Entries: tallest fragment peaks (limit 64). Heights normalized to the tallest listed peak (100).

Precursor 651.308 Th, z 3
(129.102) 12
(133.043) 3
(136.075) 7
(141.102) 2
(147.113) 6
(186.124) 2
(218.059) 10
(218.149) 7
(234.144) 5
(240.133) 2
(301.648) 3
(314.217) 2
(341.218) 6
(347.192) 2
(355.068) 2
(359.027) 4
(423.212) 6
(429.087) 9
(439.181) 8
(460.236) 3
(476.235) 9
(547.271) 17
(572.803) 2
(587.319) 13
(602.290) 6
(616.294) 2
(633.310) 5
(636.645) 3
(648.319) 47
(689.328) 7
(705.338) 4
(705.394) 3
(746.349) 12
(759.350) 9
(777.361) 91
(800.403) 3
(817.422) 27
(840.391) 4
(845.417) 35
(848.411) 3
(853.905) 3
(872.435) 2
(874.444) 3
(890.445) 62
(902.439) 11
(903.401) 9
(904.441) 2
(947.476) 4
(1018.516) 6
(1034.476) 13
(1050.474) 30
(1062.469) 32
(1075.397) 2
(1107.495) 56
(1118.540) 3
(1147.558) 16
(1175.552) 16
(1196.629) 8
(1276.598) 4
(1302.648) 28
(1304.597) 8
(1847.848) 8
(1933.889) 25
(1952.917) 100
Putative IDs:
  [Carbamidomethyl]-KKMEDGVGC[Carbamidomethyl]LETAEEAK | 0.70
  K[Carbamidomethyl]KMEDGVGC[Carbamidomethyl]LETAEEAK | 0.10
The site of the modification is ambiguous.
Source protein: Myosin-9 (Myh9, Q8VDD5)
Residues: 1371-1387
Measured neutral mass: 1950.902 Da
Peak assignments for the leading candidate: y1-18 at 129.102; C(cam) immonium at 133.043; y1 at 147.113; b1 at 186.124; int. GC[Carbamidomethyl] at 218.059; y2 at 218.149; b2 at 314.217; y3 at 347.192; b7^2 at 423.212; y4 at 476.235; y5 at 547.271; y6 at 648.319; b5 at 689.328; b6 at 746.349; y7-18 at 759.350; y7 at 777.361; a7 at 817.422; b7 at 845.417; y8-18 at 872.435; a8 at 874.444; y8 at 890.445; b8 at 902.439; b16^2 at 903.401; a9 at 1034.476; y9 at 1050.474; b9 at 1062.469; y10 at 1107.495; a10 at 1147.558; b10 at 1175.552; a11 at 1276.598; b11 at 1304.597

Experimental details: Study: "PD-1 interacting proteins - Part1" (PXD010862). In terms of species, the sample is from Mus musculus. The study identifies proteins interacting with the coinhibitory receptor PD-1 in primary mouse CD4+ effector T cells by affinity purification of endogenously Twin-Strep-tagged PD-1 followed by mass spectrometry. Cells from PD-1-OST knock-in mice and from wild-type control mice were left unstimulated or treated with pervanadate for 2, 5 or 15 min, in three independent biological replicates. Recorded for this sample: material: CD4+ effector T cells; extract: Strep-Tactin affinity purification of PD-1 complexes. The protease used was trypsin. Tandem mass spectra were obtained on Orbitrap Fusion Lumos. Where isotope peaks gave a fragment's charge, it was converted to its singly charged m/z.